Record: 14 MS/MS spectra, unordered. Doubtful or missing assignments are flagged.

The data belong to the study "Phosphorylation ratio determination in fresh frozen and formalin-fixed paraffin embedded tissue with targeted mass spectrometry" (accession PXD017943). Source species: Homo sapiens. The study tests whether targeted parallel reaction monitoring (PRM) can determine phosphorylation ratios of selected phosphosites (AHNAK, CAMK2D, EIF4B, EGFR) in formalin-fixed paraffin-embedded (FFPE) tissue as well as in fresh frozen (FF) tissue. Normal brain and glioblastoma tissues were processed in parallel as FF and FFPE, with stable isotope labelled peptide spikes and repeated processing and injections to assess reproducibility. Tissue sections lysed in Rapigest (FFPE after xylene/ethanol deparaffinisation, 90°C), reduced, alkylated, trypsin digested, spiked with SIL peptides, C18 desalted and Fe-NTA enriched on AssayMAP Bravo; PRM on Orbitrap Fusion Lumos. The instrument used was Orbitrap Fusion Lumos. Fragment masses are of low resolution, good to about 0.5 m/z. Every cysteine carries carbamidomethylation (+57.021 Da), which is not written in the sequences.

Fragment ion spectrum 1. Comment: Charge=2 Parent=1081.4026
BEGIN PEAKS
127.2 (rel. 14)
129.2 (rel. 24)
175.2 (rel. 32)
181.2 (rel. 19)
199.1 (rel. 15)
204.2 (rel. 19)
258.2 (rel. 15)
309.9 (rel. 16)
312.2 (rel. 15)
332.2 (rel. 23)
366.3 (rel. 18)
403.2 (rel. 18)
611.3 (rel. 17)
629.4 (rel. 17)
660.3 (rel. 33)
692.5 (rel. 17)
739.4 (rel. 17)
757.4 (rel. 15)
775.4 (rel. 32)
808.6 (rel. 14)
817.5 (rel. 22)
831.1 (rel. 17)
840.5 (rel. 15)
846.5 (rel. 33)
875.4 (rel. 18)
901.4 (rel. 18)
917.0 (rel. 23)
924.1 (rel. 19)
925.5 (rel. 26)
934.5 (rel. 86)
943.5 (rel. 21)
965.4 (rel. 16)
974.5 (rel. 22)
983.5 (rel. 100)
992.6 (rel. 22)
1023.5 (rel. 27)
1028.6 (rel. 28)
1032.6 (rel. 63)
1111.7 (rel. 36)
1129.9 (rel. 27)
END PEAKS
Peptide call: TDDVS[Phospho]EKT[Phospho]S[Phospho]LADQEEVR, probability 75%; or T[Phospho]DDVS[Phospho]EKTS[Phospho]LADQEEVR, probability 15%; or T[Phospho]DDVSEKT[Phospho]S[Phospho]LADQEEVR, probability 5%
Localization is not certain.
Fragment ions (top candidate):
| m/z | ion |
|---|---|
| 175.2 | y1+ +R |
| 660.3 | y5+ |
| 775.4 | y6+ +D |
| 846.5 | y7+ +A |
| 332.2 | b3+ +TDD |
| 1028.6 | y9-H3PO4+ |
| 817.5 | y13-H3PO4++ |
| 199.1 | b2-H2O+ |
| 403.2 | y3+ or a4+ |
| 757.4 | b7-H3PO4+ or y6-H2O+ |
| 1032.6 | precursor-H3PO4++ |

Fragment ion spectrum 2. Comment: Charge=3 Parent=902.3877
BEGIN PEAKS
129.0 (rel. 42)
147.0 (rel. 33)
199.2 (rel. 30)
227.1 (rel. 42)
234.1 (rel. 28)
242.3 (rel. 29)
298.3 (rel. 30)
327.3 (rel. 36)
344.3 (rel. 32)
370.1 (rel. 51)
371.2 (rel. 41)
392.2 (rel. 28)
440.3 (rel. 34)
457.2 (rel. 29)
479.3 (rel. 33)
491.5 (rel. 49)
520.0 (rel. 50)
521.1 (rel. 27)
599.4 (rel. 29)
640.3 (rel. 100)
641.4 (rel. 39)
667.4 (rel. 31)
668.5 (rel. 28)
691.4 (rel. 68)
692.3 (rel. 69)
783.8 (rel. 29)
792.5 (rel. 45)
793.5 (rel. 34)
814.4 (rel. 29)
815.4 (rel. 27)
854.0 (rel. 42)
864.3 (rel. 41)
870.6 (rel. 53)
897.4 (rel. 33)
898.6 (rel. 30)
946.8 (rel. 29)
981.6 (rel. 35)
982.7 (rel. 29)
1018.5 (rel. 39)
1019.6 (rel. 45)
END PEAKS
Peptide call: no peptide assigned

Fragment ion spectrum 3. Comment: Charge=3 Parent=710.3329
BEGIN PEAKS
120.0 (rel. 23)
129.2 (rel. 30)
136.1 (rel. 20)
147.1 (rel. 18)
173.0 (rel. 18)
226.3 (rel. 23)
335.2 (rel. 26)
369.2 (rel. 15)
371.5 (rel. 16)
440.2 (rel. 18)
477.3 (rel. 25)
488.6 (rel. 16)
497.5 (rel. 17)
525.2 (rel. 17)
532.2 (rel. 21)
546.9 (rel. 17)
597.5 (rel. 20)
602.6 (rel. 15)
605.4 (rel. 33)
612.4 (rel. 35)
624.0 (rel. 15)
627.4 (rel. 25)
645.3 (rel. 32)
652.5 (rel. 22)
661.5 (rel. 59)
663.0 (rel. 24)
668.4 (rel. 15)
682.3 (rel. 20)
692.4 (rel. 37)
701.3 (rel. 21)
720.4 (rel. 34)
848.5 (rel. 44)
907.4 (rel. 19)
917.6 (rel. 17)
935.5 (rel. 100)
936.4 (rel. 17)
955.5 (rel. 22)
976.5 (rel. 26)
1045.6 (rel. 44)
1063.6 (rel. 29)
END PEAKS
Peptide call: LPS[Phospho]PTSPFSSLSQDQAATSK, probability 45%; or LPSPTS[Phospho]PFSSLSQDQAATSK, probability 35%; or LPSPTSPFS[Phospho]SLSQDQAATSK, probability 5%; or LPSPT[Phospho]SPFSSLSQDQAATSK, probability 5%
Localization is not certain.
Fragment ions (top candidate):
| m/z | ion |
|---|---|
| 147.1 | y1+ +K |
| 335.2 | y3+ +TS |
| 477.3 | y5+ +AA |
| 605.4 | y6+ +Q |
| 720.4 | y7+ +D |
| 848.5 | y8+ +Q |
| 935.5 | y9+ +S |
| 525.2 | y10++ +L |
| 907.4 | b8+ |
| 129.2 | y1-H2O+ |
| 917.6 | y9-H2O+ |
| 645.3 | b6-H2O+ |
| 976.5 | b9-H2O+ |
| 532.2 | b10-H2O++ |
| 120.0 | F immonium |
| 936.4 | y9+ M+1 |

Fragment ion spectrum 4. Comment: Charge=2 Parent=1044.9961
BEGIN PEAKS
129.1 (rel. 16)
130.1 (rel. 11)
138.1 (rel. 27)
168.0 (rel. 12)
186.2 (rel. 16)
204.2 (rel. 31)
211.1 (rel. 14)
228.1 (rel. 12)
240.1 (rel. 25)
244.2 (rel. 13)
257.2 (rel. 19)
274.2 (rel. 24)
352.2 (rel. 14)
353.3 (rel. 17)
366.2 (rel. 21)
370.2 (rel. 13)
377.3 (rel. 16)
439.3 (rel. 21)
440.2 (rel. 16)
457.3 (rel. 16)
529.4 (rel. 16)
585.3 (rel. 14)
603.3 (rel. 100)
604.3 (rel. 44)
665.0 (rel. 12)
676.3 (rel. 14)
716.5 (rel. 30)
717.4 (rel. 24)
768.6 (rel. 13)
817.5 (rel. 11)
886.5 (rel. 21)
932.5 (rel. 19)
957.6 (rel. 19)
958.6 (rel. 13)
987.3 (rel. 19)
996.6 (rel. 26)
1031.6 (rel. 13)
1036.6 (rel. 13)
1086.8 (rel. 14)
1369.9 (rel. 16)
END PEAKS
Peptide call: QQLSPS[Phospho]PGQEAGILPETEK, probability 95%
Precursor error: +0.0 ppm
Fragment ions:
| m/z | ion |
|---|---|
| 377.3 | y3+ +TEK |
| 603.3 | y5+ +PE |
| 716.5 | y6+ +L |
| 886.5 | y8+ +GI |
| 957.6 | y9+ +A |
| 768.6 | y14++ |
| 257.2 | b2+ +QQ |
| 370.2 | b3+ +L |
| 457.3 | b4+ +S |
| 129.1 | y1-H2O+ |
| 585.3 | y5-H2O+ |
| 240.1 | b2-NH3+ |
| 352.2 | b3-H2O+ |
| 353.3 | b3-NH3+ |
| 439.3 | b4-H2O+ |
| 604.3 | y5+ M+1 |
| 958.6 | y9+ M+1 |

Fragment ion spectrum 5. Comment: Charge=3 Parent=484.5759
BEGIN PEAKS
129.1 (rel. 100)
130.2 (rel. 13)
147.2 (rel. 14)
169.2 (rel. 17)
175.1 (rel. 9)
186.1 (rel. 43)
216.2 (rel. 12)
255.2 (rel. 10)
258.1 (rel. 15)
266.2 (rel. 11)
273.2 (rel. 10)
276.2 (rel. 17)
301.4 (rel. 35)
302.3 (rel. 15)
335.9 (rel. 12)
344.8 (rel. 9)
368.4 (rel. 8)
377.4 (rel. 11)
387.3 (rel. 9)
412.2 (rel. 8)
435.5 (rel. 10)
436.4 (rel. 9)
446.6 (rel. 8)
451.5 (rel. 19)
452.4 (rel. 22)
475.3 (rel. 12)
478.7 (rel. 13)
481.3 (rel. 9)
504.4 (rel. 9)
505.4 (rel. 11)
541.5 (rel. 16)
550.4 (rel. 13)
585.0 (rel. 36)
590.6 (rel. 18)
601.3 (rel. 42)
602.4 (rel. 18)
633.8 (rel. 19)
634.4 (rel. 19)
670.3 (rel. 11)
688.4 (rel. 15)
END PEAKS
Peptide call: GKS[Phospho]PVSKSPVEEK, probability 80%; or GKSPVS[Phospho]KSPVEEK, probability 15%
Localization is not certain.
Fragment ions (top candidate):
| m/z | ion |
|---|---|
| 147.2 | y1+ +K |
| 276.2 | y2+ +E |
| 504.4 | y4+ +VE |
| 601.3 | y5+ +P |
| 301.4 | y5++ |
| 688.4 | y6+ +S |
| 344.8 | y6++ |
| 550.4 | y10++ |
| 633.8 | y11++ +S[Phospho] |
| 186.1 | b2+ +GK |
| 129.1 | y1-H2O+ |
| 258.1 | y2-H2O+ |
| 387.3 | y3-H2O+ |
| 585.0 | y11-H3PO4++ |
| 169.2 | b2-NH3+ |
| 255.2 | b3-H3PO4+ |
| 377.4 | b8-H3PO4++ |
| 478.7 | precursor-H2O+++ |
| 602.4 | y5+ M+1 |

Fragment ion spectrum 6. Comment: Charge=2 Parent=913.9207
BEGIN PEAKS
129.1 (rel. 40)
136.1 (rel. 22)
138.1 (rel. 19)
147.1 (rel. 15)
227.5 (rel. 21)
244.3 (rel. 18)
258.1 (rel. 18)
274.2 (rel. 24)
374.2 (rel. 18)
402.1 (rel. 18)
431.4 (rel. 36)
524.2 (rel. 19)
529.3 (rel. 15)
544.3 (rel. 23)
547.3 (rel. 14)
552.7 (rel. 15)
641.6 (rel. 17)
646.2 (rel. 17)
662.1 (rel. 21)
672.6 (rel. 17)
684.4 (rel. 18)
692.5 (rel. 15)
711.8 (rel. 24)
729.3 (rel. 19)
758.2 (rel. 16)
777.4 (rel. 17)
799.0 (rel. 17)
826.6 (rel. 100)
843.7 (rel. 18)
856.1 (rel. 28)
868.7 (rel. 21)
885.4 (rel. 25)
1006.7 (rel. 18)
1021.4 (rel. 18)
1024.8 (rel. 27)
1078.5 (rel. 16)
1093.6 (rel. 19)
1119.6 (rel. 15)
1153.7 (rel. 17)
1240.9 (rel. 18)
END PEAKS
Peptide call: SADAGSFS[Phospho]PTPGQIGGAVK, probability 85%; or SADAGSFSPT[Phospho]PGQIGGAVK, probability 15%
Localization is not certain.
Precursor error: +1.1 ppm
Fragment ions (top candidate):
| m/z | ion |
|---|---|
| 147.1 | y1+ +K |
| 374.2 | y4+ +GAV |
| 431.4 | y5+ +G |
| 544.3 | y6+ +I |
| 672.6 | y7+ +Q |
| 729.3 | y8+ +G |
| 826.6 | y9+ +P |
| 1024.8 | y11+ +PT |
| 777.4 | y16++ |
| 274.2 | b3+ +SAD |
| 402.1 | b5+ +AG |
| 129.1 | y1-H2O+ |
| 1006.7 | y11-H2O+ |
| 1093.6 | y12-H3PO4+ |
| 1240.9 | y13-H3PO4+ |

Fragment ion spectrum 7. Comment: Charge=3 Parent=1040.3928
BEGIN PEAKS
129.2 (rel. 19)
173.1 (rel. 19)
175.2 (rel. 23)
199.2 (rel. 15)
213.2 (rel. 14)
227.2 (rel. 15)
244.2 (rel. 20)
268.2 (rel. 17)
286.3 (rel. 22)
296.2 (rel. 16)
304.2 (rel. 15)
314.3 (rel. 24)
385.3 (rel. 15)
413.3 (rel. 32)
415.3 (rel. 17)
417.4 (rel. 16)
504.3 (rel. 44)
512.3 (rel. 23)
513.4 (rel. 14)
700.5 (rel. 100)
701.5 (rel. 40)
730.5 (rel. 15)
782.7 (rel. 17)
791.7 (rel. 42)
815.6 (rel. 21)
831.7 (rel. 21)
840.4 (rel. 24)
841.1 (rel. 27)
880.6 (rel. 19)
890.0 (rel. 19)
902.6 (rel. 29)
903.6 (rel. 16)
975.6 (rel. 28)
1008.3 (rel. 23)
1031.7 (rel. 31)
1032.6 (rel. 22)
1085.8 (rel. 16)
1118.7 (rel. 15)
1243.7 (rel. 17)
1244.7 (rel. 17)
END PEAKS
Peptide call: unassigned

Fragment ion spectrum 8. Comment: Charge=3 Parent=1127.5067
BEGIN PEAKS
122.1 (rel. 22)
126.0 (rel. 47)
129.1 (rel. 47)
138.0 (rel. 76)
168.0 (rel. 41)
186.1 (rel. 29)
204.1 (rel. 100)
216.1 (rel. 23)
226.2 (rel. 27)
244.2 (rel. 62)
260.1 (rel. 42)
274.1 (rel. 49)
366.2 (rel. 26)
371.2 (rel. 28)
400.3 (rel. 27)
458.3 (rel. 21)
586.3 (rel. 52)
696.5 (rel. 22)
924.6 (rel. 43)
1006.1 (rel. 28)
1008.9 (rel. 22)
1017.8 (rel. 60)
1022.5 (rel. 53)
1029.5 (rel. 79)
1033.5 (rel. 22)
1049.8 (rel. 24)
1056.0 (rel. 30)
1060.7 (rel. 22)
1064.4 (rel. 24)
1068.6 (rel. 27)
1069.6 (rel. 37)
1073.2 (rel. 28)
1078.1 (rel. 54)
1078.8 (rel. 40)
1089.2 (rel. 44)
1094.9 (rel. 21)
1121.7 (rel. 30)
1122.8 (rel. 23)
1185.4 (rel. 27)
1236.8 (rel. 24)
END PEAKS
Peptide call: unidentified

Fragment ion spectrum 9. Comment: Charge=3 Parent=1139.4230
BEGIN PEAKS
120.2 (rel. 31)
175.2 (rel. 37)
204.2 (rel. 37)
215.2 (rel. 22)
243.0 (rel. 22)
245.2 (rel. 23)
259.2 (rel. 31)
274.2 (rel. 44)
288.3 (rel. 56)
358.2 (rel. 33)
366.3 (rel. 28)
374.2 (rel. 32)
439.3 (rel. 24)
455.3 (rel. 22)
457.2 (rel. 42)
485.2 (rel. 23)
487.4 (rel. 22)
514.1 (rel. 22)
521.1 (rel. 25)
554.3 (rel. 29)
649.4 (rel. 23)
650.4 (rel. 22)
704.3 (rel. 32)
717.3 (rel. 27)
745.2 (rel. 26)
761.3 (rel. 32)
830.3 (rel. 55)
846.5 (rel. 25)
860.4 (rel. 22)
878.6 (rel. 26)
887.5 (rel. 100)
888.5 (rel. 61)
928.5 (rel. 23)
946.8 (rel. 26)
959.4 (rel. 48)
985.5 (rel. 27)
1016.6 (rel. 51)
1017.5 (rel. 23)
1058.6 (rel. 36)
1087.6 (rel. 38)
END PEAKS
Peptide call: LEDEEEDVVIEDFEEDS[Phospho]EAEGS[Phospho]GGEDDIR, probability 99%
Precursor error: -2.3 ppm
Fragment ions:
| m/z | ion |
|---|---|
| 175.2 | y1+ +R |
| 288.3 | y2+ +I |
| 704.3 | y6+ |
| 761.3 | y7+ +G |
| 928.5 | y8+ +S[Phospho] |
| 985.5 | y9+ +G |
| 243.0 | b2+ +LE |
| 358.2 | b3+ +D |
| 487.4 | b4+ +E |
| 745.2 | b6+ +EE |
| 860.4 | b7+ +D |
| 959.4 | b8+ +V |
| 1058.6 | b9+ +V |
| 846.5 | b14++ |
| 830.3 | y8-H3PO4+ |
| 887.5 | y9-H3PO4+ |
| 1087.6 | y11-H3PO4+ |
| 215.2 | a2+ |
| 717.3 | a6+ |
| 120.2 | F immonium |
| 888.5 | y9-H3PO4+ M+1 |

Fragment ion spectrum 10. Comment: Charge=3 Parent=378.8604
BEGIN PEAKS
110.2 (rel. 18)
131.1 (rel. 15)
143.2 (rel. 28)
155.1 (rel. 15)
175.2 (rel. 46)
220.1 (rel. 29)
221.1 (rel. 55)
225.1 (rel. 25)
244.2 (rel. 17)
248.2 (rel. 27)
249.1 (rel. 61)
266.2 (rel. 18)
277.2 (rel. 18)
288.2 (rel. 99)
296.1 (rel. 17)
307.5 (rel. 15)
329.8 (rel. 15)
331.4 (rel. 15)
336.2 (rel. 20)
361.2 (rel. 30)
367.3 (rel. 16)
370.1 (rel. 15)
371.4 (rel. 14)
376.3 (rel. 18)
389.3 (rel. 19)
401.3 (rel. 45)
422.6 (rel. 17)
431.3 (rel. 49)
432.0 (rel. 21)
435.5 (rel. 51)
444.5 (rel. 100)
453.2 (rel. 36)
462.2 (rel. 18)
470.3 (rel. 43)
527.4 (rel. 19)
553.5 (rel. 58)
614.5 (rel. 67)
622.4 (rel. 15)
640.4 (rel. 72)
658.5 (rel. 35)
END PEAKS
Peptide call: LQHSTS[Phospho]ILR, probability 55%; or LQHS[Phospho]TSILR, probability 25%; or LQHST[Phospho]SILR, probability 20%
Localization is not certain.
Fragment ions (top candidate):
| m/z | ion |
|---|---|
| 175.2 | y1+ +R |
| 288.2 | y2+ +L |
| 401.3 | y3+ +I |
| 329.8 | y6-H3PO4++ |
| 462.2 | y8-H3PO4++ |
| 361.2 | b3-H2O+ |
| 432.0 | b8-H3PO4++ |
| 110.2 | H immonium |

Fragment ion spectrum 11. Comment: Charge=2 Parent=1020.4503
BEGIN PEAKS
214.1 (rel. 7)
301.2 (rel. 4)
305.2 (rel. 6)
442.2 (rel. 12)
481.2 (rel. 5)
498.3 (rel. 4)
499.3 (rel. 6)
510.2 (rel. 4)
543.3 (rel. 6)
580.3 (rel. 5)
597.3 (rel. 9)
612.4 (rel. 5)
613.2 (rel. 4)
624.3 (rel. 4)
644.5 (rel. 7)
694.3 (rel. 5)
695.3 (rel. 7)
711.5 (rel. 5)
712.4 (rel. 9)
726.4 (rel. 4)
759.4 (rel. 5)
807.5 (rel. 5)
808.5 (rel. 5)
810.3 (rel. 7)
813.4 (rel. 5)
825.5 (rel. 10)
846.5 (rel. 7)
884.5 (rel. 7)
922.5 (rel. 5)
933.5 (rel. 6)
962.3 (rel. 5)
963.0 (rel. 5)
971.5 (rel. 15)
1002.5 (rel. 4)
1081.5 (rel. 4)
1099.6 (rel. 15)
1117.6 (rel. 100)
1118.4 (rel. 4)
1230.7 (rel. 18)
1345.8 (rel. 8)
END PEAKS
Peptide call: VNSNS[Phospho]LDLPSSSDTTHASK, probability 85%; or VNS[Phospho]NSLDLPSSSDTTHASK, probability 10%
Localization is not certain.
Precursor error: +0.8 ppm
Fragment ions (top candidate):
| m/z | ion |
|---|---|
| 305.2 | y3+ +ASK |
| 442.2 | y4+ +H |
| 543.3 | y5+ +T |
| 644.5 | y6+ +T |
| 759.4 | y7+ +D |
| 846.5 | y8+ +S |
| 933.5 | y9+ +S |
| 1117.6 | y11+ +PS |
| 1230.7 | y12+ +L |
| 1345.8 | y13+ +D |
| 813.4 | y15++ +S[Phospho]L |
| 214.1 | b2+ +VN |
| 301.2 | b3+ +S |
| 695.3 | b6+ +NS[Phospho]L |
| 810.3 | b7+ +D |
| 1099.6 | y11-H2O+ |
| 597.3 | b6-H3PO4+ |
| 712.4 | b7-H3PO4+ |
| 825.5 | b8-H3PO4+ |
| 922.5 | b9-H3PO4+ |
| 1118.4 | y11+ M+1 |

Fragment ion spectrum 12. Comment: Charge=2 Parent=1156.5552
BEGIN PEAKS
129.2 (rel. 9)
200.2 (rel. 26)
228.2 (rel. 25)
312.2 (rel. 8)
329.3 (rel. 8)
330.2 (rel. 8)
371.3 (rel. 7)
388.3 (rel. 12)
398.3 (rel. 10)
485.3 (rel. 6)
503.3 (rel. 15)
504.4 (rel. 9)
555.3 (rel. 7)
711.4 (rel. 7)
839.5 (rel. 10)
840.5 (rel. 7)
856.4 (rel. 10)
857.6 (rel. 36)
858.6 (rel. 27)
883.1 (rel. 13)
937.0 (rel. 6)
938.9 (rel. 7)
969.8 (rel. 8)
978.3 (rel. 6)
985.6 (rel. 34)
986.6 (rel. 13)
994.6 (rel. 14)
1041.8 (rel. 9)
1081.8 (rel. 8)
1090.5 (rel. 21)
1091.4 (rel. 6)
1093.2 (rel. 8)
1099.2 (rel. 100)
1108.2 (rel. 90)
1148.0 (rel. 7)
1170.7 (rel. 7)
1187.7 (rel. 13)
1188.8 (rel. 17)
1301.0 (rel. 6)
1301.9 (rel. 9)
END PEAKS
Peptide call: NLTSSS[Phospho]LNDISDKPEKDQLK, probability 35%; or NLTSS[Phospho]SLNDISDKPEKDQLK, probability 35%; or NLTS[Phospho]SSLNDISDKPEKDQLK, probability 30%
Localization is not certain.
Fragment ions (top candidate):
| m/z | ion |
|---|---|
| 388.3 | y3+ +QLK |
| 857.6 | y7+ |
| 985.6 | y8+ +K |
| 1187.7 | y10+ +SD |
| 1099.2 | y19++ |
| 228.2 | b2+ +NL |
| 329.3 | b3+ +T |
| 129.2 | y1-H2O+ |
| 371.3 | y3-NH3+ |
| 839.5 | y7-H2O+ |
| 1170.7 | y10-NH3+ |
| 312.2 | b3-NH3+ |
| 398.3 | b4-H2O+ |
| 978.3 | b18-H3PO4++ |
| 200.2 | a2+ |
| 503.3 | y4+ or b5+ |
| 856.4 | b16-H3PO4++ or y15-H3PO4++ |
| 986.6 | y8+ M+1 |

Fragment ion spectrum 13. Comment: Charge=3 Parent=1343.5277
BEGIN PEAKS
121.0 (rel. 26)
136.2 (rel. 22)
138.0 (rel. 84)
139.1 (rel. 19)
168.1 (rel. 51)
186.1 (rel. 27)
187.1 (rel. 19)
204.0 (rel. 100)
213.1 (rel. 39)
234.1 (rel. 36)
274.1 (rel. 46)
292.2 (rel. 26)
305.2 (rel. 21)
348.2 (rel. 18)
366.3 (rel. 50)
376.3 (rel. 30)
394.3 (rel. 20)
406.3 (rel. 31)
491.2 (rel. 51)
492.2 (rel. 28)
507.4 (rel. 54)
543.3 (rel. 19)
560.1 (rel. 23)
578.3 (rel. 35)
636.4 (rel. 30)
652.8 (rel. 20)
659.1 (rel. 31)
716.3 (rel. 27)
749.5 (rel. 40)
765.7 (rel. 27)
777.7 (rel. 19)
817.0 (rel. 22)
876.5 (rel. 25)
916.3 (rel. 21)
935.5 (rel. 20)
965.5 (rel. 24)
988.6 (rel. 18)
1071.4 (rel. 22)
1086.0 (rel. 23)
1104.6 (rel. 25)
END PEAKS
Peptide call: unidentified

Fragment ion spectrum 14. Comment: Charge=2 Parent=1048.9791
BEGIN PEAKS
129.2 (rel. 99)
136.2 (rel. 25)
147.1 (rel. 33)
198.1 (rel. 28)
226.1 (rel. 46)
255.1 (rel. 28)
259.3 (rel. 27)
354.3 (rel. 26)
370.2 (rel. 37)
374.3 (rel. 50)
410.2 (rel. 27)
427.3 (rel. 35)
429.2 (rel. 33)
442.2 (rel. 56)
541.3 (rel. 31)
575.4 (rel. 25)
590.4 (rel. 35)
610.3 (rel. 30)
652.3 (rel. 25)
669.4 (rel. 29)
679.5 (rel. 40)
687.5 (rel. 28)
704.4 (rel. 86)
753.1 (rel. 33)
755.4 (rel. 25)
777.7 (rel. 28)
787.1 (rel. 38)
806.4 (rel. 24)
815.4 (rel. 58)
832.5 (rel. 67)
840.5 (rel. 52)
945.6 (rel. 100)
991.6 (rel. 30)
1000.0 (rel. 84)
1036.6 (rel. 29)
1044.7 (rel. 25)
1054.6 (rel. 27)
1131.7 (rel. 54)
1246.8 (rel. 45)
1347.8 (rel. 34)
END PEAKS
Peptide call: T[Phospho]ASQGPQTDSVIQNSENIK, probability 50%; or TAS[Phospho]QGPQTDSVIQNSENIK, probability 40%
Localization is not certain.
Fragment ions (top candidate):
| m/z | ion |
|---|---|
| 147.1 | y1+ +K |
| 374.3 | y3+ +NI |
| 590.4 | y5+ +SE |
| 704.4 | y6+ +N |
| 832.5 | y7+ +Q |
| 945.6 | y8+ +I |
| 1044.7 | y9+ +V |
| 1131.7 | y10+ +S |
| 1246.8 | y11+ +D |
| 1347.8 | y12+ +T |
| 787.1 | y14++ +PQ |
| 815.4 | y15++ +G |
| 129.2 | y1-H2O+ |
| 806.4 | y15-H2O++ |
| 370.2 | b4-H3PO4+ |
| 427.3 | b5-H3PO4+ |
| 652.3 | b7-H3PO4+ |
| 1036.6 | b10-NH3+ |
| 1054.6 | b11-H3PO4+ |
| 1000.0 | precursor-H3PO4++ |